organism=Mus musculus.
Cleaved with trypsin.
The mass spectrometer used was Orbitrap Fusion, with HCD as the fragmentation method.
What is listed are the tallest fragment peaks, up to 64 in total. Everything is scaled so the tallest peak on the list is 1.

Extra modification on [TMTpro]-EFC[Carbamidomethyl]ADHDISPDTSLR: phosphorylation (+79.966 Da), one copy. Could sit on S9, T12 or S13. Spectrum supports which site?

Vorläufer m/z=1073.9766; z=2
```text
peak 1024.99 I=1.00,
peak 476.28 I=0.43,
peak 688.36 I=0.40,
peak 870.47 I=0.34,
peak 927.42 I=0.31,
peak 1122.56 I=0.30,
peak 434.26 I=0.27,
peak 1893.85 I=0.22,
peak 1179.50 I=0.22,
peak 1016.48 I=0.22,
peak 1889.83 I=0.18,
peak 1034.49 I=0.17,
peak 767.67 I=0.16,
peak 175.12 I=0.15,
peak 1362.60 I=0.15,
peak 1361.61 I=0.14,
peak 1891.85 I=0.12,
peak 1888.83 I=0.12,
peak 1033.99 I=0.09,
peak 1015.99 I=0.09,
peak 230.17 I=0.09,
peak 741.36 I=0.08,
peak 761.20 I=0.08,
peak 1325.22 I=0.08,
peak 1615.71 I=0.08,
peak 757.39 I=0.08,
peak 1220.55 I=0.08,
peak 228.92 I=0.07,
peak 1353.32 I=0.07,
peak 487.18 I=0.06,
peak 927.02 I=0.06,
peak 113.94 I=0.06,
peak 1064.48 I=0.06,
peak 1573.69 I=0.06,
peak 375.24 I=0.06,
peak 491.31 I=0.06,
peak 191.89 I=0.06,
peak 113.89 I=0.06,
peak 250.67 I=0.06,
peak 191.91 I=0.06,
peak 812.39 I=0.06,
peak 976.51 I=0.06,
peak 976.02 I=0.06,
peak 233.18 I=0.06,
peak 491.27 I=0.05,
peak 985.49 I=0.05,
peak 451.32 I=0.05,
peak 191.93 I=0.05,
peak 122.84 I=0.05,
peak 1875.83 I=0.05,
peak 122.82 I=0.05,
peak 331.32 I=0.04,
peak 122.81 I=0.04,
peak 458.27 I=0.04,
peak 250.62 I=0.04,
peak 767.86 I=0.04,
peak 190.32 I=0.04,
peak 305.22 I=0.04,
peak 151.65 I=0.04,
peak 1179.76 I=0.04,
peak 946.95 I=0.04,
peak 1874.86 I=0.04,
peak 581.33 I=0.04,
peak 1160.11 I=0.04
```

The modified residue is S9: [TMTpro]-EFC[Carbamidomethyl]ADHDIS[Phospho]PDTSLR. It is S9, and not T12, that fits y4+ at 476.28 and y6+ at 688.36. y3+ at 375.24, y4+ at 476.28 and y6+ at 688.36 can be matched with the modification on S9, but not with it on S13.

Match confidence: high
Fragment annotation: {"y1+": 175.12, "y3+": 375.24, "y4+": 476.28, "y6+": 688.36, "y10+": 1220.55, "b1+": 434.26, "b2+": 581.33, "b3+": 741.36, "b4+": 812.39, "b5+": 927.42, "b6+": 1064.48, "b7+": 1179.50, "y4-H2O+": 458.27, "y7-H3PO4+": 757.39, "y8-H3PO4+": 870.47, "y9-H3PO4+": 985.49, "y10-H3PO4+": 1122.56, "y14-H3PO4+": 1615.71, "b9-H3PO4+": 1361.61, "b11-H3PO4+": 1573.69, "b14-H3PO4+": 1874.86, "prec-H3PO4++": 1024.99, "intact tag": 305.22, "b9-H3PO4+ M+1": 1362.60}